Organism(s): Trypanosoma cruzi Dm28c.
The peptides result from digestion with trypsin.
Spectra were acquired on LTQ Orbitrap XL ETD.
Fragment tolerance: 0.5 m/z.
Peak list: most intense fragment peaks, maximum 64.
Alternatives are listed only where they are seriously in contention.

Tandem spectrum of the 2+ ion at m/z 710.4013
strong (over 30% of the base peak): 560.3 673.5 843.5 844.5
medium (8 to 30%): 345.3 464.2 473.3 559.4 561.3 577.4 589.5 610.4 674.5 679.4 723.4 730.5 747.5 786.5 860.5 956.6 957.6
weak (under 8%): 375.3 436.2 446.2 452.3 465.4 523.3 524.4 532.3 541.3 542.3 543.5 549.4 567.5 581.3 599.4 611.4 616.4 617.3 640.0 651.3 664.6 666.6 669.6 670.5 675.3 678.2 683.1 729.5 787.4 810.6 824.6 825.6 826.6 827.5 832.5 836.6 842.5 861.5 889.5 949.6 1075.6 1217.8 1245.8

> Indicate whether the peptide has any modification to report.
No, there is none to report.

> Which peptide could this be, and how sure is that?
TTNFIGILSQGLR [secure]

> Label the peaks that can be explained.
m/z 345.3: y3
m/z 473.3: y4
m/z 560.3: y5
m/z 673.5: y6
m/z 786.5: y7
m/z 843.5: y8
m/z 956.6: y9
m/z 1217.8: y11
m/z 464.2: b4
m/z 577.4: b5
m/z 747.5: b7
m/z 860.5: b8
m/z 1075.6: b10
m/z 1245.8: b12
m/z 542.3: y5-H2O
m/z 825.6: y8-H2O
m/z 446.2: b4-H2O
m/z 559.4: b5-H2O
m/z 616.4: b6-H2O
m/z 617.3: b6-NH3
m/z 729.5: b7-H2O
m/z 730.5: b7-NH3
m/z 842.5: b8-H2O
m/z 436.2: a4
m/z 549.4: a5
m/z 832.5: a8
m/z 465.4: b4+i
m/z 561.3: y5+i
m/z 674.5: y6+i
m/z 787.4: y7+i
m/z 844.5: y8+i
m/z 861.5: b8+i
m/z 957.6: y9+i

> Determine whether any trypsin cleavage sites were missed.
No, none.

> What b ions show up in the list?
b4, b5, b7, b8, b10 and b12.

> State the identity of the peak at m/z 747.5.
Identity of m/z 747.5: b7 - the first 7 residues (TTNFIGI), charge 1+.